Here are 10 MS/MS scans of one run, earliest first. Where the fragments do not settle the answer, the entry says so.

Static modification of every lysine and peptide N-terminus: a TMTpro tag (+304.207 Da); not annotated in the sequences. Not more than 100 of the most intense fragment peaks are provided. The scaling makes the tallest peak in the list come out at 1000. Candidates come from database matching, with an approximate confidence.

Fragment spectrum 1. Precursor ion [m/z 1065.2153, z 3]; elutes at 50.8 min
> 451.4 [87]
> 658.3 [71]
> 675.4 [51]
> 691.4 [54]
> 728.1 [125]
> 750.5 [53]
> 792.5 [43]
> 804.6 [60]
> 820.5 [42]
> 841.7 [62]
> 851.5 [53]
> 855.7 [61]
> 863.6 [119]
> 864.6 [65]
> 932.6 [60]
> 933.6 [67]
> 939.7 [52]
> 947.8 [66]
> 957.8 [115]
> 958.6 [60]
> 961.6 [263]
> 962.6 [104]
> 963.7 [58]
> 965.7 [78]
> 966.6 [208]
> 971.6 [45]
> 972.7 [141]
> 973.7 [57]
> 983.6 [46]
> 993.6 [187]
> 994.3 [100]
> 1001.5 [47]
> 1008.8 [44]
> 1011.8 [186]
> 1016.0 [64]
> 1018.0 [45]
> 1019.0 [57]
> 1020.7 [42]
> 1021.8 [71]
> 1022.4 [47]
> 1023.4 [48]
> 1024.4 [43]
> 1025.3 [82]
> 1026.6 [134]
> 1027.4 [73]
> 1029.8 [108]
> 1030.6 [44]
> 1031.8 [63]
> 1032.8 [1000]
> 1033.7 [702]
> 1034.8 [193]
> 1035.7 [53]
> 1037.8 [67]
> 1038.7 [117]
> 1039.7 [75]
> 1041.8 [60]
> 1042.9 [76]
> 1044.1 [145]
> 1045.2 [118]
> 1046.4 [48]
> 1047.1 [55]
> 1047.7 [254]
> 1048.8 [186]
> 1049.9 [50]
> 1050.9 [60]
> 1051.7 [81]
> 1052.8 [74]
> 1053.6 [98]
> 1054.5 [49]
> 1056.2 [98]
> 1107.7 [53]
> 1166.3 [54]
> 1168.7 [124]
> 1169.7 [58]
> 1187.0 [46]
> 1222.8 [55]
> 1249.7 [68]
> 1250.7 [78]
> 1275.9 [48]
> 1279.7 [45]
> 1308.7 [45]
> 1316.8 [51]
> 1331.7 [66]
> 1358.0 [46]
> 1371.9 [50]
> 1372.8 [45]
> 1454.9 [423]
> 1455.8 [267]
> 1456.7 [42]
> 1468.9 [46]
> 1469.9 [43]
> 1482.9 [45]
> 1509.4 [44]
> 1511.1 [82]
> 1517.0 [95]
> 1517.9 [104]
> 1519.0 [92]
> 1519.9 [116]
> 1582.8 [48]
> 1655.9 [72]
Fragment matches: 451.4 is y(1), 750.5 is y(4), 863.6 is y(5), 1316.8 is y(9), 691.4 is b(4), 804.6 is b(5), 932.6 is b(6), 1249.7 is b(9), 1166.3 is b(19)++, 1222.8 is b(20)++, 1279.7 is b(21)++, 864.6 is y(5) M+1
Best candidate: DSALIQMADGNQSQ(deam)LAMNHLNGQK
ID confidence: 15%
Runners-up: DSALIQMADGNQ(deam)SQLAMNHLNGQK, probability 15%; DSALIQMADGN(deam)QSQLAMNHLNGQK, probability 10%; DSALIQ(deam)MADGNQSQLAMNHLNGQK, probability 10%
The fragments leave the site open.

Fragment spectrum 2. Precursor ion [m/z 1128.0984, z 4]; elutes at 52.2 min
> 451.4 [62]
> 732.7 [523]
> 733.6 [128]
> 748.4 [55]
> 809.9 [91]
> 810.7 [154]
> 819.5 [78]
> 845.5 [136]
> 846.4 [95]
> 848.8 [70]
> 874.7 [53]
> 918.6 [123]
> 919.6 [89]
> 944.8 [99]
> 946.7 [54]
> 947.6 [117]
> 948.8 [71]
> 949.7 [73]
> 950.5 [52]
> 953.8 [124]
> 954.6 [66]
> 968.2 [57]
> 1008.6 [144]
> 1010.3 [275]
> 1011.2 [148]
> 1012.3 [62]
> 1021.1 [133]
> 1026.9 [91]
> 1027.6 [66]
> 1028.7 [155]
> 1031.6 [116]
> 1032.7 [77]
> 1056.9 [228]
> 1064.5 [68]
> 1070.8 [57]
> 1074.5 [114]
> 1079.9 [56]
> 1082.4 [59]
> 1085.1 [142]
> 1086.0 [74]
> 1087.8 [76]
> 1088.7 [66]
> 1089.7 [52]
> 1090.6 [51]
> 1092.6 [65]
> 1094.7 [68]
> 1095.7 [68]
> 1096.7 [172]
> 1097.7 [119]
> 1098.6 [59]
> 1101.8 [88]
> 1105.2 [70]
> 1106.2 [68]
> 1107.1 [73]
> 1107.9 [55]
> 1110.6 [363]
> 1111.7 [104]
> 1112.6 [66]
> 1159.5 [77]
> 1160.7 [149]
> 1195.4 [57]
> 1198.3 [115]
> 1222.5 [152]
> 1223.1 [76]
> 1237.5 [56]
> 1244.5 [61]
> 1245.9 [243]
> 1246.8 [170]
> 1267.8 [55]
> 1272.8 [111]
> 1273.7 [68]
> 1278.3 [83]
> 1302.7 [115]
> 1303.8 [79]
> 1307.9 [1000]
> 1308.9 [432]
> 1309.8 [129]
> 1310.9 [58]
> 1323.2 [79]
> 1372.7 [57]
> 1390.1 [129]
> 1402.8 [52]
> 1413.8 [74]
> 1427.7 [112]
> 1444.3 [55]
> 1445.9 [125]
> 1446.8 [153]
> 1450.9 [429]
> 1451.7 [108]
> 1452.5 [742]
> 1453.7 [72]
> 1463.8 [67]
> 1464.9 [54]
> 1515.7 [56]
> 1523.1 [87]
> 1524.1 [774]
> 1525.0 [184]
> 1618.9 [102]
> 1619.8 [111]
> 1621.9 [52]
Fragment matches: 845.5 is y(9), 1618.9 is y(13), 809.9 is y(13)++, 1245.9 is y(22)++, 1302.7 is y(23)++, 1523.1 is y(27)++, 1278.3 is y(32)+++, 748.4 is b(5), 819.5 is b(6), 918.6 is b(7), 1031.6 is b(8), 1463.8 is b(9), 732.7 is b(9)++, 953.8 is b(13)++, 1010.3 is b(14)++, 1445.9 is b(23)++ or b(9)-H2O, 846.4 is y(9) M+1, 919.6 is b(7) M+1, 1032.7 is b(8) M+1, 1464.9 is b(9) M+1
Best candidate: GVSEAAVLKPSEELPAEATSSVEPEKDSGSAAEAPR selected as M+1
ID confidence: 35%

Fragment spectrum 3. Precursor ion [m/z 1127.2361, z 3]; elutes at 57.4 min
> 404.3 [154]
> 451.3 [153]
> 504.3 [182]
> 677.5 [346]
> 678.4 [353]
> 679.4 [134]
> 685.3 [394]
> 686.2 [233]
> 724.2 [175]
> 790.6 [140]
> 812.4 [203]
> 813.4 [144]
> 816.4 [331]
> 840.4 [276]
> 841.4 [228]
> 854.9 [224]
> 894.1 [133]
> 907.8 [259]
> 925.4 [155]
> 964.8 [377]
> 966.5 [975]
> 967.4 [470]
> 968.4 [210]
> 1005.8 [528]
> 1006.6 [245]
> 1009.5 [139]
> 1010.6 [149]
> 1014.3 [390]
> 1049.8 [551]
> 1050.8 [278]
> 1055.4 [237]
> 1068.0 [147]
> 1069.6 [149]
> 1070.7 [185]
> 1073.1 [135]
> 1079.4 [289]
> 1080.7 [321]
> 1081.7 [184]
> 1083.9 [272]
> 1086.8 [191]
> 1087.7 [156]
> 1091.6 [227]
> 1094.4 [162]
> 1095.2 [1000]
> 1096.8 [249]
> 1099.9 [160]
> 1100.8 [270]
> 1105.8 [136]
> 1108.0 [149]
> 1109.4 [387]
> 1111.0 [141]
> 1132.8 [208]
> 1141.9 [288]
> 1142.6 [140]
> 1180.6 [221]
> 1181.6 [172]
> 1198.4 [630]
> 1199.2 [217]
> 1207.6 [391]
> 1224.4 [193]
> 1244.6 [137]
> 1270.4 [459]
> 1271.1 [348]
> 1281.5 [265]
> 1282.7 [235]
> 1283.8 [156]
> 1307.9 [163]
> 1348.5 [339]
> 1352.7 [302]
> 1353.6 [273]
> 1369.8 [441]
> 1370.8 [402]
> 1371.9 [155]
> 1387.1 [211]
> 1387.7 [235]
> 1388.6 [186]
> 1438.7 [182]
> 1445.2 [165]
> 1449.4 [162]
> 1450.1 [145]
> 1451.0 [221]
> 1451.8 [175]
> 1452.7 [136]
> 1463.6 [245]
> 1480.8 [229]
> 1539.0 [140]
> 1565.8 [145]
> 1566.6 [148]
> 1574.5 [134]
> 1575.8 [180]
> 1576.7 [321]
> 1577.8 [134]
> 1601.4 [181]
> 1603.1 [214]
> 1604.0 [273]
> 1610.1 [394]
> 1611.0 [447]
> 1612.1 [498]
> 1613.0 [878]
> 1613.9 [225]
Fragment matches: 504.3 is y(4), 966.5 is y(8), 1079.4 is y(9), 1180.6 is y(10), 1281.5 is y(11), 1352.7 is y(12), 1270.4 is y(20)++, 1480.8 is y(24)++, 840.4 is b(5), 1369.8 is b(7), 685.3 is b(7)++, 907.8 is b(11)++, 964.8 is b(12)++, 1014.3 is b(13)++, 1049.8 is b(14)++, 1100.8 is b(15)++, 1207.6 is b(17)++, 1438.7 is b(21)++, 1539.0 is b(23)++, 1005.8 is y(18)++ or b(13)-H2O++, 967.4 is y(8) M+1, 1181.6 is y(10) M+1, 1282.7 is y(11) M+1, 1353.6 is y(12) M+1, 1370.8 is b(7) M+1
Best candidate: DESGFPKPPSYN(deam)VATTLPSYDEAER
ID confidence: 80%

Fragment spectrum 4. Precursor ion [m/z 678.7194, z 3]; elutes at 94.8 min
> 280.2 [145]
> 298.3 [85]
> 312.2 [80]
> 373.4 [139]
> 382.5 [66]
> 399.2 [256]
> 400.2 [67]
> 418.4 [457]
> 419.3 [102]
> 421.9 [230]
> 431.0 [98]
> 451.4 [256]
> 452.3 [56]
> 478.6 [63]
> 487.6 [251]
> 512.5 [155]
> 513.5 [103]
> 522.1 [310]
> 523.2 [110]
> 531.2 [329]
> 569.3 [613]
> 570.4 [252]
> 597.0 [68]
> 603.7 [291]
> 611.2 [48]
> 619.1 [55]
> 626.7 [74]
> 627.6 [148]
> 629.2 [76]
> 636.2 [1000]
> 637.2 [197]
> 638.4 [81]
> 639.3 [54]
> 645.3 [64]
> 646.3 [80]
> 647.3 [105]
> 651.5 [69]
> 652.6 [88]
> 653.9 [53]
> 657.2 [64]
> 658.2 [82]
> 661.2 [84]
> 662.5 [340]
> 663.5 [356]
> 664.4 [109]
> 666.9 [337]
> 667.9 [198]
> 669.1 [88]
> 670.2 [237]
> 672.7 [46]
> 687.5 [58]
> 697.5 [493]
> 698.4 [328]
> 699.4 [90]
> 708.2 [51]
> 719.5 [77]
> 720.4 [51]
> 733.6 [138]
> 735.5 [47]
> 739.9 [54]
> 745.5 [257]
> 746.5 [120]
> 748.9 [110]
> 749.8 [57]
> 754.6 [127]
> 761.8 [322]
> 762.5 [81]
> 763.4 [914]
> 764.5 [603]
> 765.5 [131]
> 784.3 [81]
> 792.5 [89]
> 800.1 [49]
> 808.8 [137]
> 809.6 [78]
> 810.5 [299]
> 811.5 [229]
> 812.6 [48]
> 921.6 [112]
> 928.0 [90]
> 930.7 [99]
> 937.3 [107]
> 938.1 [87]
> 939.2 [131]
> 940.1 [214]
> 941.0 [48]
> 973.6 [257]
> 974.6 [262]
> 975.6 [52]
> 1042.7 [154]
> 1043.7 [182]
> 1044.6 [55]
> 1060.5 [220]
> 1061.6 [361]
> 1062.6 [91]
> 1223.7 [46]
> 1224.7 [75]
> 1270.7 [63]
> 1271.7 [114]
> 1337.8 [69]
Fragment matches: 312.2 is y(2), 399.2 is y(3), 569.3 is y(5), 698.4 is y(6), 974.6 is y(8), 1061.6 is y(9), 1271.7 is y(11), 636.2 is y(11)++, 418.4 is b(1), 662.5 is b(3), 763.4 is b(4), 973.6 is b(6), 1223.7 is b(8), 733.6 is b(10)++, 761.8 is b(11)++, 930.7 is b(14)++, 627.6 is y(11)-H2O++, 800.1 is y(14)-H2O++, 745.5 is b(4)-H2O, 1042.7 is b(7)-H2O, 921.6 is b(14)-H2O++, 735.5 is a(4), 531.2 is y(9)++ or b(7)++, 400.2 is y(3) M+1, 419.3 is b(1) M+1, 570.4 is y(5) M+1, 699.4 is y(6) M+1, 746.5 is b(4)-H2O M+1, 975.6 is y(8) M+1, 1062.6 is y(9) M+1
Best candidate: LPFTPLSYIQ(deam)GLSHR
ID confidence: 75%

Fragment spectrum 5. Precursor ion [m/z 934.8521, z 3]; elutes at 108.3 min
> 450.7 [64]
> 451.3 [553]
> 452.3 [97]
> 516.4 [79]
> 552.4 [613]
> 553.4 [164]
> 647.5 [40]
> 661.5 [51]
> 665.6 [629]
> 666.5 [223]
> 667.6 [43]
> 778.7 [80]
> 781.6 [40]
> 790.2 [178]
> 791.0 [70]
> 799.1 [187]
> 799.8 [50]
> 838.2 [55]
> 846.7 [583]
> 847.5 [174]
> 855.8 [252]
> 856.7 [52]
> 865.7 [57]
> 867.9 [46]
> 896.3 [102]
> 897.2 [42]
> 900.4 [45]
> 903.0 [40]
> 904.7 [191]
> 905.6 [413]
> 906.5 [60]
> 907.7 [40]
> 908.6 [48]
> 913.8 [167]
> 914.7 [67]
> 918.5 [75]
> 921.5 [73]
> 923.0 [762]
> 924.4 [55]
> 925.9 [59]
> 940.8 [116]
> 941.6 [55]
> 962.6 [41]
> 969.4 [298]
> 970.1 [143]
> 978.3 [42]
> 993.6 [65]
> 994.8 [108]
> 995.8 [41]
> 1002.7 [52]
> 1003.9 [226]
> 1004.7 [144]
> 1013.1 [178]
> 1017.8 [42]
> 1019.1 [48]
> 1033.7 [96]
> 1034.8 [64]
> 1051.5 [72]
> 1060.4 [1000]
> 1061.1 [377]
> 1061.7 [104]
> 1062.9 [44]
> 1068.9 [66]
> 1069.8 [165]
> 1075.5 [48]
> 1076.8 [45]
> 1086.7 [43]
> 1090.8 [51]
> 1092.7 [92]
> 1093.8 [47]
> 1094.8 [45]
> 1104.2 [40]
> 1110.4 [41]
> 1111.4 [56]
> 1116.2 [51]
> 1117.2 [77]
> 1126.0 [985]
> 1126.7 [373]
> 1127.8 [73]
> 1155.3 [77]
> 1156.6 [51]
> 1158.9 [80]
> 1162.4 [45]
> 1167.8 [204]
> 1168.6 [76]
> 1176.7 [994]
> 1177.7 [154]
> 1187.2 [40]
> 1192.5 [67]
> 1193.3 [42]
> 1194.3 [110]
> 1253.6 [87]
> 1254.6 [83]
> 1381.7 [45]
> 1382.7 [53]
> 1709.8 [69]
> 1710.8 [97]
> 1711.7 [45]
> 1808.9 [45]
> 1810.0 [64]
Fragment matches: 451.3 is y(1), 552.4 is y(2), 665.6 is y(3), 778.7 is y(4), 865.7 is y(5), 923.0 is y(6), 993.6 is y(7), 1092.7 is y(8), 1033.7 is b(6), 1090.8 is b(7), 1253.6 is b(8), 1382.7 is b(9), 1710.8 is b(12), 855.8 is b(12)++, 1810.0 is b(13), 905.6 is b(13)++, 969.4 is b(15)++, 1013.1 is b(16)++, 1069.8 is b(17)++, 1126.0 is b(18)++, 1176.7 is b(19)++, 647.5 is y(3)-H2O, 1167.8 is b(19)-H2O++, 904.7 is b(5) or y(6)-H2O, 452.3 is y(1) M+1, 553.4 is y(2) M+1, 666.5 is y(3) M+1, 1034.8 is b(6) M+1, 1093.8 is y(8) M+1, 1254.6 is b(8) M+1, 1711.7 is b(12) M+1
Best candidate: ELEDLEGYQ(deam)NTIVAGSLITK
ID confidence: 50%
Runners-up: ELEDLEGYQN(deam)TIVAGSLITK, probability 45%
The fragments leave the site open.

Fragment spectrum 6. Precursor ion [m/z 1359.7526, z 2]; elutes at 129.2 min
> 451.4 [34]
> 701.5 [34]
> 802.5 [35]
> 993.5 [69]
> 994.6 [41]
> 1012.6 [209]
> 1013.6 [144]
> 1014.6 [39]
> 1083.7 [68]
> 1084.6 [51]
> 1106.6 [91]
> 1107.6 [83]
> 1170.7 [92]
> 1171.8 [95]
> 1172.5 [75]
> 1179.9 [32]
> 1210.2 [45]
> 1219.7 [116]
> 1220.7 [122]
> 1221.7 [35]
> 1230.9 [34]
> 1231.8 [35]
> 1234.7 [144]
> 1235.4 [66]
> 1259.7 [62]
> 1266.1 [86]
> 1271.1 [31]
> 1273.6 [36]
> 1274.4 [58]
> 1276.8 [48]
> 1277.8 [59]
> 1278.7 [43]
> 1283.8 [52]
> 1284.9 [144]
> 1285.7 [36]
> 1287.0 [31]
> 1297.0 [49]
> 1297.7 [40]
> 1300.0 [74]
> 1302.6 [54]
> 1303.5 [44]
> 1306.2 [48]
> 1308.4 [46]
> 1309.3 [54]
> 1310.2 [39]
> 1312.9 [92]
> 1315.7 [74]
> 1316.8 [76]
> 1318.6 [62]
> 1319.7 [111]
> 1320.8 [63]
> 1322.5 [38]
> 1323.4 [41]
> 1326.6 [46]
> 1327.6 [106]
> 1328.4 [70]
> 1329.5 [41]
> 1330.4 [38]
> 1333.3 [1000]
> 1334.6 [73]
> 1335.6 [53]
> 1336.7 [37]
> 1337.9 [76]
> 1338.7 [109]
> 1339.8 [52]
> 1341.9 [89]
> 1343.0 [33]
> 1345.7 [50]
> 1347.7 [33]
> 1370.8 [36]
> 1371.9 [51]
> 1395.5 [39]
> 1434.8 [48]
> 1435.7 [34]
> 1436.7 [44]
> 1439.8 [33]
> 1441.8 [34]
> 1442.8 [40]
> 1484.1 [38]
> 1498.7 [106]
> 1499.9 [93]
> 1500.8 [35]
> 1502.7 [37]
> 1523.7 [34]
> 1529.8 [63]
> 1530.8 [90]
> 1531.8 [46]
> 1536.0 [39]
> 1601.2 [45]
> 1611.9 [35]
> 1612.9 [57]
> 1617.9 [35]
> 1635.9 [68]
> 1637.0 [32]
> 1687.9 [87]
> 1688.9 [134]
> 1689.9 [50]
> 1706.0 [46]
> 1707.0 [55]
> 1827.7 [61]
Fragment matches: 451.4 is y(1), 701.5 is y(3), 802.5 is y(4), 1012.6 is y(6), 1083.7 is y(7), 1170.7 is y(8), 1283.8 is y(9), 1370.8 is y(10), 1441.8 is y(11), 1498.7 is y(12), 1611.9 is y(13), 993.5 is b(6), 1106.6 is b(7), 1219.7 is b(8), 1276.8 is b(9), 1347.7 is b(10), 1434.8 is b(11), 1706.0 is b(14), 1707.0 is y(14)-H2O, 1529.8 is b(12)-H2O, 1530.8 is b(12)-NH3, 1687.9 is b(14)-H2O, 1688.9 is b(14)-NH3, 1319.7 is a(10), 1013.6 is y(6) M+1, 1084.6 is y(7) M+1, 1435.7 is b(11) M+1, 1499.9 is y(12) M+1, 1531.8 is b(12)-NH3 M+1, 1689.9 is b(14)-NH3 M+1
Best candidate: ELMGEEILGASLSAPLTSYK selected as M+1
ID confidence: 99%
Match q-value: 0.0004

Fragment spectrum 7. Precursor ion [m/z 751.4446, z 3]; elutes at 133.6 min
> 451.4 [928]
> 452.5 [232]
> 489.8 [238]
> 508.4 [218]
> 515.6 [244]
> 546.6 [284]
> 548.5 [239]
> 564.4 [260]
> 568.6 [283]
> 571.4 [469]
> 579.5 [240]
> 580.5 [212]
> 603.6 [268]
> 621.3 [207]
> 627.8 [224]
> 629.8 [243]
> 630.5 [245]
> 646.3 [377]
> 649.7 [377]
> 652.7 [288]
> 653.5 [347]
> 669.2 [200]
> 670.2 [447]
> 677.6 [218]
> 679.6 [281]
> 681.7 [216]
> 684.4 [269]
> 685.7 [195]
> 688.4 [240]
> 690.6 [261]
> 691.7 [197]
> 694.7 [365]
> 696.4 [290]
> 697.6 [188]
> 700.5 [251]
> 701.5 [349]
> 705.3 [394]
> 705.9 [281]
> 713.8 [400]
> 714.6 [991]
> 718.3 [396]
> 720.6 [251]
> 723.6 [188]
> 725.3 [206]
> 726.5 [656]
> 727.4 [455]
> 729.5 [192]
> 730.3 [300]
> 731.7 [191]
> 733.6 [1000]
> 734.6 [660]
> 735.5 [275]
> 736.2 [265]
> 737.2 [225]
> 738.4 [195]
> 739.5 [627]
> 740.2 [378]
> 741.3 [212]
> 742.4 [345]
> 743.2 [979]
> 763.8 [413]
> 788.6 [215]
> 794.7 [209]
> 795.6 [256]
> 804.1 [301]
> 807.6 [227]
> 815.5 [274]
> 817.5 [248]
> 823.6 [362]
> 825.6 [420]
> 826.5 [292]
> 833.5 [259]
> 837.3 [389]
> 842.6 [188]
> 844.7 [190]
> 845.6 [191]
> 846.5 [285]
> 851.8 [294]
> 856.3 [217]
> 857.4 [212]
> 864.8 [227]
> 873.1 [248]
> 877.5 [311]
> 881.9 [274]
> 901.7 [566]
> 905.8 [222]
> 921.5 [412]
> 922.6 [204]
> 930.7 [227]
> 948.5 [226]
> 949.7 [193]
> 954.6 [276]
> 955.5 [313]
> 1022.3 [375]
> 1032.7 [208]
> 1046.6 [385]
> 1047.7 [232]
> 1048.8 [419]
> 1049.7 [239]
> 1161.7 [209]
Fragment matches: 451.4 is y(1), 579.5 is y(2), 726.5 is y(3), 825.6 is y(4), 954.6 is y(5), 652.7 is y(8)++, 731.7 is y(10)++, 844.7 is y(12)++, 564.4 is b(2), 677.6 is b(3), 948.5 is b(6), 649.7 is b(9)++, 713.8 is b(10)++, 763.8 is b(11)++, 837.3 is b(12)++, 452.5 is y(1) M+1
Best candidate: QMLIGTVLHEVFQK selected as M+1
ID confidence: 95%
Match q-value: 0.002

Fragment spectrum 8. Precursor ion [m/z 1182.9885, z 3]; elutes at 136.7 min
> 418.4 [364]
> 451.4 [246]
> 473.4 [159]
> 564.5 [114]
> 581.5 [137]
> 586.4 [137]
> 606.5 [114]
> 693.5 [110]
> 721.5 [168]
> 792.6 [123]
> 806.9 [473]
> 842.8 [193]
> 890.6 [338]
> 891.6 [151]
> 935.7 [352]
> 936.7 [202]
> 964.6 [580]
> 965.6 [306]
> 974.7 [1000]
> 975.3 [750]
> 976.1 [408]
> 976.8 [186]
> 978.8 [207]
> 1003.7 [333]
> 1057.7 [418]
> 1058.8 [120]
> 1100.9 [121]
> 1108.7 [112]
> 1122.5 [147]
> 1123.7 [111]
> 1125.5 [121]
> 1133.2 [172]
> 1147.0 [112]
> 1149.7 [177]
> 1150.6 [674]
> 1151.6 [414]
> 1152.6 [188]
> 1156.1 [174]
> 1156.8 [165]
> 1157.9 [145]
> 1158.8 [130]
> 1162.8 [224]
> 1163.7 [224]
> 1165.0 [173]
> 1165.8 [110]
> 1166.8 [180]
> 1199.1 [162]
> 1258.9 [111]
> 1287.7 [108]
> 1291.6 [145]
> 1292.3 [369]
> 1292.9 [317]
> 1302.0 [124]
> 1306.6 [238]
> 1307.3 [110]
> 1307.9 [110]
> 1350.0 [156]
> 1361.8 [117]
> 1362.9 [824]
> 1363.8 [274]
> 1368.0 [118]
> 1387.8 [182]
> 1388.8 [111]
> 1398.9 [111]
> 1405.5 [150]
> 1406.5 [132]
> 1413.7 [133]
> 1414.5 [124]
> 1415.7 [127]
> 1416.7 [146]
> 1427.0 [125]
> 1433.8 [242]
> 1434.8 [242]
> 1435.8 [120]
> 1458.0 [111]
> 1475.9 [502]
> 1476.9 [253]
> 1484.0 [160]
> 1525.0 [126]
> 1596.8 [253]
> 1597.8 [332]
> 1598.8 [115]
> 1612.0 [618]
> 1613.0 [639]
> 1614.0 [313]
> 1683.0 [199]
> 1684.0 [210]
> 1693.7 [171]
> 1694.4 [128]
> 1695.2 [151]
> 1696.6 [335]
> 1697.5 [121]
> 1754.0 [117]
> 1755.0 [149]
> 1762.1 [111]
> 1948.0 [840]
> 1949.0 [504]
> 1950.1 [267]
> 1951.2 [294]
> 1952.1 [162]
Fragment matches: no ion series assigned
Best candidate: no reliable match

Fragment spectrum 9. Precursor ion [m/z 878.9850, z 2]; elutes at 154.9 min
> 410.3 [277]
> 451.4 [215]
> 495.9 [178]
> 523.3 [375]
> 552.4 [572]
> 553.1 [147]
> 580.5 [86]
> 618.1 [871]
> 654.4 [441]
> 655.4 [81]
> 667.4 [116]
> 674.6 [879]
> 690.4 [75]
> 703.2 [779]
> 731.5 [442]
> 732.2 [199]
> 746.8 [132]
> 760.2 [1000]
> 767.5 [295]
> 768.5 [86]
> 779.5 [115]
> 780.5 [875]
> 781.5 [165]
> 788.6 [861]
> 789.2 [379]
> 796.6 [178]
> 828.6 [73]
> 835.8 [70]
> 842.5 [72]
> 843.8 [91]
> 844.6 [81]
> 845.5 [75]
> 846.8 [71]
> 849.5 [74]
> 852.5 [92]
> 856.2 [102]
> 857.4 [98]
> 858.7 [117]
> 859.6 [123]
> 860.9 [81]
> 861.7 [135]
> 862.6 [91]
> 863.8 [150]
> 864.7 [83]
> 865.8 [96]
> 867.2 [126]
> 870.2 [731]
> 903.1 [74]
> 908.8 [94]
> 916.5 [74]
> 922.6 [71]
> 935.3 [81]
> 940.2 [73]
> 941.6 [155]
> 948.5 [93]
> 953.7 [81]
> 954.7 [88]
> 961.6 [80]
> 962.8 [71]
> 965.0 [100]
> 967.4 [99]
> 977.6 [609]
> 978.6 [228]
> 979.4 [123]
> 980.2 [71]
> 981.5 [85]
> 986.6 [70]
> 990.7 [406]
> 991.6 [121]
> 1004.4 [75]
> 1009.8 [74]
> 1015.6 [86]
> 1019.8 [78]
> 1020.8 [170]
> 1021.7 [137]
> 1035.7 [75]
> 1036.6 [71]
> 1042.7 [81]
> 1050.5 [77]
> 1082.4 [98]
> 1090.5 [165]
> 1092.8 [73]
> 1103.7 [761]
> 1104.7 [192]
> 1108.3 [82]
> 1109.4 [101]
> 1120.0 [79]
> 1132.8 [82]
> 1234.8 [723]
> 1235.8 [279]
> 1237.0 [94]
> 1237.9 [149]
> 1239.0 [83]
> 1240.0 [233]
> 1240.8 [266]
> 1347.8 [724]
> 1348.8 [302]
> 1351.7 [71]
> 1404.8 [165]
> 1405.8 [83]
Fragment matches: 410.3 is y(5), 523.3 is y(6), 654.4 is y(7), 767.5 is y(8), 977.6 is y(10), 1090.5 is y(11), 1351.7 is y(13), 667.4 is b(3), 780.5 is b(4), 990.7 is b(6), 1103.7 is b(7), 1234.8 is b(8), 1347.8 is b(9), 1404.8 is b(10), 859.6 is b(5)-H2O, 849.5 is a(5), 870.2 is precursor-H2O++, 655.4 is y(7) M+1, 768.5 is y(8) M+1, 781.5 is b(4) M+1, 978.6 is y(10) M+1, 991.6 is b(6) M+1, 1104.7 is b(7) M+1, 1235.8 is b(8) M+1, 1348.8 is b(9) M+1, 1405.8 is b(10) M+1
Best candidate: TFNLPLLMLGGGGY
ID confidence: 99%
Precursor mass error: +0.0 ppm
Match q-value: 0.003

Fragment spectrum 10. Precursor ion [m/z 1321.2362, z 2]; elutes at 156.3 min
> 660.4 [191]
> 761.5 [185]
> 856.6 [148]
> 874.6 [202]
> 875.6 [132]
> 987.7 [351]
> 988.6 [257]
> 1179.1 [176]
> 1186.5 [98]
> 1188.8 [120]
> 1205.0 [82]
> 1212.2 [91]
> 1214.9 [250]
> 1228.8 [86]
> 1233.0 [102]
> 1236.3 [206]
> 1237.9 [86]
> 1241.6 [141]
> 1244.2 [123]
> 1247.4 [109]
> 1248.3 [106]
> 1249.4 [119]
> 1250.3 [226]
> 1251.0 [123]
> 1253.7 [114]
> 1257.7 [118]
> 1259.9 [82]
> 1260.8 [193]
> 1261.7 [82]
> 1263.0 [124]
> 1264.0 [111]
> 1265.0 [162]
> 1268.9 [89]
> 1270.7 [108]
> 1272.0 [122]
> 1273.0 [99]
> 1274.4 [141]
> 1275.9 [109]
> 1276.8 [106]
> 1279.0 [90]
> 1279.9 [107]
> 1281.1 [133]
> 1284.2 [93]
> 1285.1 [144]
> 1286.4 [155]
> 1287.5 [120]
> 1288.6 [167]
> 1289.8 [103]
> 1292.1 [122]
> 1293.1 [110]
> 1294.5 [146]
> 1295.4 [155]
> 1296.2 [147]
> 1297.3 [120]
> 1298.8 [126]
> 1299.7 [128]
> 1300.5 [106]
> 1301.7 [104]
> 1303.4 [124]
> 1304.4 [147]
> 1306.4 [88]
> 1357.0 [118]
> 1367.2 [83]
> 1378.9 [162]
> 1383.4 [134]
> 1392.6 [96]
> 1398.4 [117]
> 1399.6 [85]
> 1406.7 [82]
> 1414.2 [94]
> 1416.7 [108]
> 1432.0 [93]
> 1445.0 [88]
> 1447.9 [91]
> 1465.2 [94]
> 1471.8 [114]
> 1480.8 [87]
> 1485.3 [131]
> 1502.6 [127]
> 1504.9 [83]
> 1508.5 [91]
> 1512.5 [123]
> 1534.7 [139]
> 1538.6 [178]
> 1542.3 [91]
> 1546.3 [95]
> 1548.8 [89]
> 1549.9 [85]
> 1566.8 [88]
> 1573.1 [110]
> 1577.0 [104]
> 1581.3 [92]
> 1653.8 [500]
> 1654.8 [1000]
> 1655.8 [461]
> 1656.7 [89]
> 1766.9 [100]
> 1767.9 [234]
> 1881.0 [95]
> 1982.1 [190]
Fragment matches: 1653.8 is y(15), 1766.9 is y(16), 660.4 is b(4), 761.5 is b(5), 874.6 is b(6), 987.7 is b(7), 1378.9 is b(10), 1566.8 is b(12), 1982.1 is b(17), 856.6 is b(6)-H2O, 875.6 is b(6) M+1, 988.6 is b(7) M+1
Best candidate: GQAVTLLPFFTSLTGGSLEELR selected as M+1
ID confidence: 85%
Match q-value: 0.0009

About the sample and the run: Taxon: Homo sapiens. Sample details: strain: HEK293T; material: cultured cells; extract: AHA-labelled newly synthesized proteins, streptavidin enrichment. Cleavage enzyme: trypsin. MS/MS on Orbitrap Fusion Lumos, fragmentation by CID. Fragment tolerance: 0.5 m/z.